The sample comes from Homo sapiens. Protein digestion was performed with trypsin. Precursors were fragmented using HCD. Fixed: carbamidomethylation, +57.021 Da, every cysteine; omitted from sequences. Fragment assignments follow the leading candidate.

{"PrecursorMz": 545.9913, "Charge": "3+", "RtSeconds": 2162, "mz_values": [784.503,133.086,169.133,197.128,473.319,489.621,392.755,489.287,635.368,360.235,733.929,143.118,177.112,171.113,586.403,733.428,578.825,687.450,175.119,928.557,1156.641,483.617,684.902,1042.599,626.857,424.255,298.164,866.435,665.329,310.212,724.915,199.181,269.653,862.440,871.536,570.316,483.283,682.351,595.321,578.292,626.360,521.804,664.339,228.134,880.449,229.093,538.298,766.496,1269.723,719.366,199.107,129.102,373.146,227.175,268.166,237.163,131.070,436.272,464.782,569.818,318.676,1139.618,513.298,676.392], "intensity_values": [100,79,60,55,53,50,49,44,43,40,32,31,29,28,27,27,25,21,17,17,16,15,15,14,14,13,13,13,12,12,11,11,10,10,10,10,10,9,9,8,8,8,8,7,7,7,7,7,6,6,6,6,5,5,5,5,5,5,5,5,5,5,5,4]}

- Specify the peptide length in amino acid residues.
  Length: 16 residues.

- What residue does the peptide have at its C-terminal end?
  Arginine, symbol R.

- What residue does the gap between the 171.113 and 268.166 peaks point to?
  The peaks are 97.053 apart, matching proline (P) with residue mass 97.053.

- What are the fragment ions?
  143.118 -> a2, 169.133 -> internal PV-CO, 171.113 -> b2, 175.119 -> y1, 197.128 -> internal PV, 199.107 -> internal PT, 199.181 -> internal IL-CO, 227.175 -> internal IL, 228.134 -> internal IN, 229.093 -> internal NN, 237.163 -> y4^2, 268.166 -> b3, 310.212 -> internal PVI, 360.235 -> y3, 373.146 -> internal NNGS, 392.755 -> y7^2, 424.255 -> internal PVIN, 436.272 -> y8^2, 464.782 -> y9^2, 473.319 -> y4, 489.287 -> y14^3, 489.621 -> y14^3+i, 521.804 -> y10^2, 538.298 -> internal PVINN, 569.818 -> y11-H2O^2, 570.316 -> y11-NH3^2, 578.825 -> y11^2, 586.403 -> y5, 595.321 -> internal PVINNG, 626.360 -> y12-H2O^2, 626.857 -> y12-NH3^2, 635.368 -> y12^2, 676.392 -> y13-NH3^2, 684.902 -> y13^2, 687.450 -> y6, 724.915 -> y14-NH3^2, 733.428 -> y14^2, 733.929 -> y14^2+i, 766.496 -> y7-H2O, 784.503 -> y7, 871.536 -> y8, 928.557 -> y9, 1042.599 -> y10, 1139.618 -> y11-NH3, 1156.641 -> y11, 1269.723 -> y12

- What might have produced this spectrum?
  VAPVINNGSPTILGKR
Match confidence: almost certain